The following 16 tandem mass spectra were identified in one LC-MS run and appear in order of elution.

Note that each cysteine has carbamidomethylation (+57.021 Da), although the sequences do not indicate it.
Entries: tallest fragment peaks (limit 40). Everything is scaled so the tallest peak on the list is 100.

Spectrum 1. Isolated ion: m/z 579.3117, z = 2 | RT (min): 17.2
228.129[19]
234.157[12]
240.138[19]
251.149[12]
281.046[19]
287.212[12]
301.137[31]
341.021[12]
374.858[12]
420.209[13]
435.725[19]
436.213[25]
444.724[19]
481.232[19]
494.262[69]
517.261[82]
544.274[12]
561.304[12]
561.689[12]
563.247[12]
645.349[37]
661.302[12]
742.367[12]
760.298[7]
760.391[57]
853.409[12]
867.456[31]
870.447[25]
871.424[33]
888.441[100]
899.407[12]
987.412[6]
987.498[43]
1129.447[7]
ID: GLVQDKPEGSK, 99%
Modifications: none; Bonds covered: 5 of 10; Order taken from the database: G1-L2, Q4-K6, G9-K11
Interpreted peaks:
* 420.209 = y4
* 436.213 = y8-NH3^2+
* 444.724 = y8^2+
* 494.262 = y9^2+
* 517.261 = y5
* 742.367 = y7-H2O
* 867.456 = b8
* 888.441 = y8

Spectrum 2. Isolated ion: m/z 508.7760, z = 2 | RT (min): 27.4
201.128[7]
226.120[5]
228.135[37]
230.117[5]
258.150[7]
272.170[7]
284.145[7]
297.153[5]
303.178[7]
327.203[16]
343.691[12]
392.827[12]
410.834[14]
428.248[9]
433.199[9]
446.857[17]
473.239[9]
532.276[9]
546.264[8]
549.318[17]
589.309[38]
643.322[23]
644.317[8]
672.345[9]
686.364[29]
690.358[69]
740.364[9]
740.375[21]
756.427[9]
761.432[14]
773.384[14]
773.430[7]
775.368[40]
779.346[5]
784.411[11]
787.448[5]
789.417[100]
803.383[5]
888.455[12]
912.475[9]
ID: NIVTGVNSGR, 90%
Modifications: none; Bonds covered: 4 of 9; Order taken from the database: N1-I2, V6-R10
Interpreted peaks:
* 228.135 = b2
* 327.203 = b3
* 428.248 = b4
* 532.276 = y5
* 589.309 = y6
* 672.345 = y7-H2O
* 690.358 = y7
* 789.417 = y8

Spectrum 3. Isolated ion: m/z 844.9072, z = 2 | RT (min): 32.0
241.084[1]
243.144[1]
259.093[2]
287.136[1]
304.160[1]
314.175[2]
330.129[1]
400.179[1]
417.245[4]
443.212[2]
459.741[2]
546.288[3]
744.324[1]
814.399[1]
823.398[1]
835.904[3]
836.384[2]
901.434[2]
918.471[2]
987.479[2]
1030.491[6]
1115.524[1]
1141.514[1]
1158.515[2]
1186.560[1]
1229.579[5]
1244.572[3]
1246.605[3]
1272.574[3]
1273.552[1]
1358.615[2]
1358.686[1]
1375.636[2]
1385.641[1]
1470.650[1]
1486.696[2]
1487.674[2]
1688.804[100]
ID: ALEEAQESREELER, 90%
Modifications: none; Bonds covered: 6 of 13; Order taken from the database: A1-E3, A5-E7, S8-E10, E13-R14
Interpreted peaks:
* 287.136 = y2-NH3
* 304.160 = y2
* 314.175 = b3
* 330.129 = int(EEA)
* 417.245 = y3
* 443.212 = b4
* 459.741 = y7^2+
* 546.288 = y4
* 744.324 = y12-NH3^2+
* 814.399 = y6-NH3
* 835.904 = parent-H2O^2+
* 836.384 = parent-NH3^2+
* 901.434 = y7-NH3
* 918.471 = y7
* 1030.491 = y8-NH3
* 1229.579 = y10-NH3
* 1244.572 = a11
* 1246.605 = y10
* 1272.574 = b11
* 1358.615 = y11-NH3
* 1375.636 = y11
* 1385.641 = b12
* 1486.696 = y12-H2O
* 1487.674 = y12-NH3
* 1688.804 = parent

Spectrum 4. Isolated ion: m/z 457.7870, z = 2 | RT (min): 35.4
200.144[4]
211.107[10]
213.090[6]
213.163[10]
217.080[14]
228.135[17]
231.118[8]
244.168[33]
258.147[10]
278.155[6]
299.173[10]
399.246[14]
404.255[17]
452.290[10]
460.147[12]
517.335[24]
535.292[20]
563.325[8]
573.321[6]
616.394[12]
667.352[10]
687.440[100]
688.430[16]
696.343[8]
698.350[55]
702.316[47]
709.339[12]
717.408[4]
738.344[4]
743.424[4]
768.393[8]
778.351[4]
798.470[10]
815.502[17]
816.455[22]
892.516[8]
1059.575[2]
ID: VQAVLSVAK, 99%
Modifications: none; Bonds covered: 5 of 8; Order taken from the database: S6-K9
Interpreted peaks:
* 211.107 = b2-NH3
* 228.135 = b2
* 258.147 = int(SVA)
* 299.173 = b3
* 399.246 = y8-H2O^2+
* 404.255 = y4
* 517.335 = y5
* 616.394 = y6
* 687.440 = y7
* 798.470 = y8-NH3
* 815.502 = y8

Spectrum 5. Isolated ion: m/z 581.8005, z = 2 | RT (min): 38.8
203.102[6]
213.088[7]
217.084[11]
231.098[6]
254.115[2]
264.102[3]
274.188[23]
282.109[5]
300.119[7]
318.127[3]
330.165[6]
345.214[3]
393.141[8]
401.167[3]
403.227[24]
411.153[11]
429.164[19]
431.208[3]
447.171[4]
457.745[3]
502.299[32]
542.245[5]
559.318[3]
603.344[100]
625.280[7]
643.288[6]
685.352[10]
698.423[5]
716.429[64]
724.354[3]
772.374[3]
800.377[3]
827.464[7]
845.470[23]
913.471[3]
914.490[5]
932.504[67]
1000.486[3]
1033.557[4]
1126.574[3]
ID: ETSELTVEVR, 99%
Modifications: none; Bonds covered: 8 of 9; Order taken from the database: V9-R10
Interpreted peaks:
* 203.102 = a2
* 213.088 = b2-H2O
* 231.098 = b2
* 274.188 = y2
* 300.119 = b3-H2O
* 318.127 = b3
* 330.165 = int(SEL)
* 403.227 = y3
* 429.164 = b4-H2O
* 447.171 = b4
* 457.745 = y8-H2O^2+
* 502.299 = y4
* 542.245 = b5-H2O
* 603.344 = y5
* 643.288 = b6-H2O
* 698.423 = y6-H2O
* 716.429 = y6
* 827.464 = y7-H2O
* 845.470 = y7
* 914.490 = y8-H2O
* 932.504 = y8
* 1033.557 = y9

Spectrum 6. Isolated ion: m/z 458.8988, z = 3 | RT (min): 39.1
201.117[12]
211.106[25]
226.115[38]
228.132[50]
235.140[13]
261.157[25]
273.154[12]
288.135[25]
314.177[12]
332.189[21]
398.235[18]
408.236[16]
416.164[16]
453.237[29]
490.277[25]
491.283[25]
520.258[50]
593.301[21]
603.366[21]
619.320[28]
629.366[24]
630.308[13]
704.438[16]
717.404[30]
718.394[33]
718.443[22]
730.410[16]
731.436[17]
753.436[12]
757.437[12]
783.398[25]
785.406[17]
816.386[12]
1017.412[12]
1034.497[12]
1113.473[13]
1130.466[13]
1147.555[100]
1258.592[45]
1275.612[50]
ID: VQIDHYVGMANK, 99%
Modifications: none; Bonds covered: 7 of 11; Order taken from the database: I3-H5, G8-M9, N11-K12
Interpreted peaks:
* 211.106 = b2-NH3
* 228.132 = b2
* 261.157 = y2
* 288.135 = int(VGM)
* 332.189 = y3
* 520.258 = y5
* 593.301 = b5
* 619.320 = y6
* 1147.555 = y10
* 1258.592 = y11-NH3
* 1275.612 = y11

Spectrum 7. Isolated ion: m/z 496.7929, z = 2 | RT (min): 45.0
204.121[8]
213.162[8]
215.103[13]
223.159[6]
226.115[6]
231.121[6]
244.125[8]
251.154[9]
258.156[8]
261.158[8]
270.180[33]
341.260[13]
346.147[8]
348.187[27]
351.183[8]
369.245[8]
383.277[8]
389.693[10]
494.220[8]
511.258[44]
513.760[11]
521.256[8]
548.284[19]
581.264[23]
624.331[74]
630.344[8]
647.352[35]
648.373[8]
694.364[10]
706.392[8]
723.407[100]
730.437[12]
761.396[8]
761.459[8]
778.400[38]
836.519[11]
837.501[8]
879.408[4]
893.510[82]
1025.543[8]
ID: VGIVLYSNK, 99%
Modifications: none; Bonds covered: 6 of 8; Order taken from the database: G2-I3, N8-K9
Interpreted peaks:
* 244.125 = y2-NH3
* 261.158 = y2
* 270.180 = b3
* 348.187 = y3
* 369.245 = b4
* 494.220 = y4-NH3
* 511.258 = y4
* 624.331 = y5
* 723.407 = y6
* 893.510 = y8

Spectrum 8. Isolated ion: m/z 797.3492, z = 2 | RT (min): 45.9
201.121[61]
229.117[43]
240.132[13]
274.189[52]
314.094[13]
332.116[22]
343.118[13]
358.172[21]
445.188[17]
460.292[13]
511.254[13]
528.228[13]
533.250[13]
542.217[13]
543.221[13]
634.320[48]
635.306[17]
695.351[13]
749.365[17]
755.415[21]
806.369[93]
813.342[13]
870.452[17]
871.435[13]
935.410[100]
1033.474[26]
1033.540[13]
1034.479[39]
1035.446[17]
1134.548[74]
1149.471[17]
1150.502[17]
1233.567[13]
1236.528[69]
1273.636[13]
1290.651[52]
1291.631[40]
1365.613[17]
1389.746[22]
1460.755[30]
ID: DLESDVEGDTSGDVR, 99%
Modifications: none; Bonds covered: 8 of 14; Order taken from the database: D1-L2, G8-D9, T10-D13, V14-R15
Interpreted peaks:
* 201.121 = a2
* 229.117 = b2
* 274.189 = y2
* 445.188 = b4
* 542.217 = b5-H2O
* 634.320 = y6
* 806.369 = y8
* 935.410 = y9
* 1034.479 = y10
* 1236.528 = y12

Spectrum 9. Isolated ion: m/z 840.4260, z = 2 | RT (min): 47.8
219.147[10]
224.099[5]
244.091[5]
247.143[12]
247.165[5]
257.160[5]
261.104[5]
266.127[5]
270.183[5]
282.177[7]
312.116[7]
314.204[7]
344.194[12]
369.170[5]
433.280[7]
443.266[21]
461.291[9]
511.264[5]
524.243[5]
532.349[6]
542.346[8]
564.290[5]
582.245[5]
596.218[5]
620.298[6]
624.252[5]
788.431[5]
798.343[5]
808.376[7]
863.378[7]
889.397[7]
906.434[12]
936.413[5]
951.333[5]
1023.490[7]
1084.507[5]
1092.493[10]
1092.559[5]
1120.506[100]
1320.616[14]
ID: VFLTVPSQTSTDEQK, 90%
Modifications: none; Bonds covered: 6 of 14; Order taken from the database: V1-F2, T4-V5, P6-S7, T9-S10, T11-K15
Interpreted peaks:
* 219.147 = a2
* 247.143 = b2
* 257.160 = y2-H2O
* 314.204 = int(LTV)
* 443.266 = b4-H2O
* 620.298 = y5
* 808.376 = y7
* 936.413 = y8
* 1120.506 = y10
* 1320.616 = y12

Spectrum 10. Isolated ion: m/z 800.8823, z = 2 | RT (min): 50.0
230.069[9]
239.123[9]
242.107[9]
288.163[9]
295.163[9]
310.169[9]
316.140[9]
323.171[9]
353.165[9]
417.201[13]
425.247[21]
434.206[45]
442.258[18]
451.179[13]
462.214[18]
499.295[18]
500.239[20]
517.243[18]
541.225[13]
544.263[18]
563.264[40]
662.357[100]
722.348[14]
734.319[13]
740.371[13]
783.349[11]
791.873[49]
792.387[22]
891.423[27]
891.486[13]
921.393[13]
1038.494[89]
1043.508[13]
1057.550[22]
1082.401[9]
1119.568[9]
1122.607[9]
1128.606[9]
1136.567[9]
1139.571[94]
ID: [Gln->pyro-Glu]-QVNHTFNDYGPGLR, 90%
Modifications: cyclisation to pyroglutamate on the N-terminus; Bonds covered: 4 of 13; Order taken from the database: Q1-T5, N7-D8, G10-R14
Interpreted peaks:
* 425.247 = y4-NH3
* 499.295 = y5
* 662.357 = y6
* 791.873 = parent-H2O^2+
* 891.423 = y8
* 1038.494 = y9

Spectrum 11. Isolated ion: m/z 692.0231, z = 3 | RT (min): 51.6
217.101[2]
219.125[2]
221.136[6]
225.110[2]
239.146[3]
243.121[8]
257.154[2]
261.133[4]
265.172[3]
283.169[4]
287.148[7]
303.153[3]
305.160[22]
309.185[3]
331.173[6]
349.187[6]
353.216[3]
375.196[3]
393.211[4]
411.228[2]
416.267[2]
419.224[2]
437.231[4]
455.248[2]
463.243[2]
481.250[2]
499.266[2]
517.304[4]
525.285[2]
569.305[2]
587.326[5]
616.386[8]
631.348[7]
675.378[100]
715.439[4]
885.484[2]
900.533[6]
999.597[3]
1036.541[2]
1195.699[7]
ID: GSCSACQKPVVGQVVTALGR, 90%
Modifications: only the fixed ones; Bonds covered: 8 of 19; Order taken from the database: G1-C3, S4-K8, P9-V10, G12-Q13, A17-R20
Interpreted peaks:
* 416.267 = y4
* 517.304 = y5
* 616.386 = y6
* 715.439 = y7
* 885.484 = y17^2+
* 900.533 = y9
* 999.597 = y10
* 1195.699 = y12

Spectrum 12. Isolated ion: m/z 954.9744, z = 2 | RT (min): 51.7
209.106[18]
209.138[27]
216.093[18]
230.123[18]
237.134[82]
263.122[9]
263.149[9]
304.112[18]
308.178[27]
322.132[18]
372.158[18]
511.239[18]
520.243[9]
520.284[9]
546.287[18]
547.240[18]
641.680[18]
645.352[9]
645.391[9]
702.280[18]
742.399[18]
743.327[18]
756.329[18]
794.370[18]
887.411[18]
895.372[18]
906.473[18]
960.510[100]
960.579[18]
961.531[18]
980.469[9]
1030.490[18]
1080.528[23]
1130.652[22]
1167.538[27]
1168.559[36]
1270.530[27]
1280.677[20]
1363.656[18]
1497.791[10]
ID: VHATGYISSSFNVDGNLK, 90%
Modifications: none; Bonds covered: 7 of 17; Order taken from the database: V1-H2, T4-I7, F11-N12, D14-K18
Interpreted peaks:
* 209.138 = a2
* 237.134 = b2
* 308.178 = b3
* 546.287 = y5
* 645.352 = y6
* 742.399 = b7
* 906.473 = y8
* 1080.528 = y10
* 1363.656 = b13

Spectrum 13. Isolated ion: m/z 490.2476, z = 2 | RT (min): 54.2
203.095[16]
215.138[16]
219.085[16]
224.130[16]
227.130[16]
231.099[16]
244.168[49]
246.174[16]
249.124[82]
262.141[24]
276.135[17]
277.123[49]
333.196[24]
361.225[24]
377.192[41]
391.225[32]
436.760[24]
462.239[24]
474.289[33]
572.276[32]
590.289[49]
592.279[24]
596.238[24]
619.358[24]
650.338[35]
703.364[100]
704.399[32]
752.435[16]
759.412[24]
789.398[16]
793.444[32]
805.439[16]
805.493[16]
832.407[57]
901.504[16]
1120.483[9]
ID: FELQEWK, 95%
Modifications: none; Bonds covered: 5 of 6; Order taken from the database: W6-K7
Interpreted peaks:
* 249.124 = a2
* 277.123 = b2
* 333.196 = y2
* 462.239 = y3
* 572.276 = y4-H2O
* 590.289 = y4
* 703.364 = y5
* 832.407 = y6

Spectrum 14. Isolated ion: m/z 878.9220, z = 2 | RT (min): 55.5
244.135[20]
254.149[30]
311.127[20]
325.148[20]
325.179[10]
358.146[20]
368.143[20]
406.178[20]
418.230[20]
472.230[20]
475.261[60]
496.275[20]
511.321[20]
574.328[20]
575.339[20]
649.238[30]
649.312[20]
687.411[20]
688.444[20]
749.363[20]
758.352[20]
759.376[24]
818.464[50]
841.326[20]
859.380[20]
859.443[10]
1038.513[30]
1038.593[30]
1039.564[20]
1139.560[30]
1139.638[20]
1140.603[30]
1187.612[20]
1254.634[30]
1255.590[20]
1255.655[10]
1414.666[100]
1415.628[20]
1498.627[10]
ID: AAVTCDTGYMLVGSGVR, 90%
Modifications: only the fixed ones; Bonds covered: 7 of 16; Order taken from the database: A1-V3, D6-Y9, G13-R17
Interpreted peaks:
* 475.261 = y5
* 574.328 = y6
* 687.411 = y7
* 758.352 = y14^2+
* 818.464 = y8
* 1254.634 = y12
* 1414.666 = y13

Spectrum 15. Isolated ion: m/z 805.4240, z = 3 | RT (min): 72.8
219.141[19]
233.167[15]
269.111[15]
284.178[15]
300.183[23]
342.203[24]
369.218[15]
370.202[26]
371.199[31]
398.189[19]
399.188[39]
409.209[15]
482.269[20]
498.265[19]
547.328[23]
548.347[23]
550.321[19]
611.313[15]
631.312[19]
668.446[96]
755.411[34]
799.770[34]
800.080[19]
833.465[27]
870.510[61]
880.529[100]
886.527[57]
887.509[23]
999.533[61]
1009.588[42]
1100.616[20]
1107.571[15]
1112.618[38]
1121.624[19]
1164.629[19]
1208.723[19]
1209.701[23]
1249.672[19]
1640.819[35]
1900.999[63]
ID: [Gln->pyro-Glu]-QSSLVFIM[Oxidation]PYHLEPLDRLEK, 90%
Modifications: cyclisation to pyroglutamate on the N-terminus and oxidation on M8; Bonds covered: 7 of 19; Order taken from the database: Q1-L4, F6-M8, P9-Y10, P14-K20
Interpreted peaks:
* 399.188 = b4
* 482.269 = int(PLDR)
* 498.265 = b5
* 755.411 = y12^2+
* 870.510 = y7
* 999.533 = y8
* 1112.618 = y9
* 1249.672 = y10

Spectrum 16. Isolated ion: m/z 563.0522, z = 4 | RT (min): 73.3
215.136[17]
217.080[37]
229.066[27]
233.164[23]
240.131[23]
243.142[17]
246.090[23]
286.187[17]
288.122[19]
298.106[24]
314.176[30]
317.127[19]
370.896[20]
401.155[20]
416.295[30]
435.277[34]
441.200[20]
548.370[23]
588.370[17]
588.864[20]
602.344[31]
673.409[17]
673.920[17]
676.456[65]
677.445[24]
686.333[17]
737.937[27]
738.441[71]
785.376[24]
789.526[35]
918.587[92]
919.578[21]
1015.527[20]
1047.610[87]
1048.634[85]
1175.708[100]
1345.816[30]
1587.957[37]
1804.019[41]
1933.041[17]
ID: MNAESEIEAVKEELIFLRK, 99%
Modifications: none; Bonds covered: 12 of 18; Order taken from the database: M1-N2, S5-E6, A9-V10, I15-F16, L17-K19
Interpreted peaks:
* 217.080 = int(ES)
* 229.066 = b2-NH3
* 246.090 = b2
* 286.187 = y2-NH3
* 317.127 = b3
* 416.295 = y3
* 588.370 = y9^2+
* 673.409 = y11^2+
* 676.456 = y5
* 737.937 = y12^2+
* 789.526 = y6
* 918.587 = y7
* 1047.610 = y8
* 1175.708 = y9
* 1345.816 = y11
* 1587.957 = y13
* 1804.019 = y15
* 1933.041 = y16

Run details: Material from Oncorhynchus mykiss was analysed. Sample details: material: posterior intestinal mucosa; treatment: mock exposure (sterile tryptic soya broth); time: 3 days post exposure; extract: FASP tryptic digest. Enzyme used for proteolysis: trypsin. These spectra were measured on TripleTOF 5600.